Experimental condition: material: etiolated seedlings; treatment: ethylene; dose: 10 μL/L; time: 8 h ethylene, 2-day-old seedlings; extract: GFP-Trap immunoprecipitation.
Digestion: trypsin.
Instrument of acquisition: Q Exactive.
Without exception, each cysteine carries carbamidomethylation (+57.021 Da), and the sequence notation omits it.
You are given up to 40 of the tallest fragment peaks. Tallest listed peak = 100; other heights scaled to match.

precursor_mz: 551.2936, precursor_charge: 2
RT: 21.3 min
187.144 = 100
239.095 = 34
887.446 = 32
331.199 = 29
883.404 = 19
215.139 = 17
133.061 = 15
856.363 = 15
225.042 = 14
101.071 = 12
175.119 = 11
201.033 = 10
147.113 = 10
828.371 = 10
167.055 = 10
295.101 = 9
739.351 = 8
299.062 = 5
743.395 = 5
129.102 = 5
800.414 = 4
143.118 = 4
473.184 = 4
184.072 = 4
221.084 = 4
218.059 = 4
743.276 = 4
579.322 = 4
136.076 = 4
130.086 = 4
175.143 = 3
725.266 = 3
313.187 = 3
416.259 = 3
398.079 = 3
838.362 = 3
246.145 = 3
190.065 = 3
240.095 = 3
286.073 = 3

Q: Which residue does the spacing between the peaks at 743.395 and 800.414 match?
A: The gap amounts to 57.019; the matching residue is glycine (G) at residue mass 57.021.

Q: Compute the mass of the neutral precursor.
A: The expression (m/z − 1.00728) × 2 evaluates to 1100.573 Da.

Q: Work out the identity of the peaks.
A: 147.113 is y1+; 331.199 is y3+; 743.395 is y7+; 800.414 is y8+; 887.446 is y9+; 215.139 is b2+; 129.102 is y1-H2O+; 130.086 is y1-NH3+; 313.187 is y3-H2O+; 187.144 is a2+

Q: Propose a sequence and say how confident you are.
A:
#1 TLSGPVTDPSK (prob. 99%)

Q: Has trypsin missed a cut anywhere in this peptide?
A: The peptide contains none.

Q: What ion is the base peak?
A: The ion observed at m/z 187.144 is a2+. It represents the first 2 residues (TL), charge 1+, minus CO.

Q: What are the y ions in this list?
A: y1, y3, y7, y8 and y9.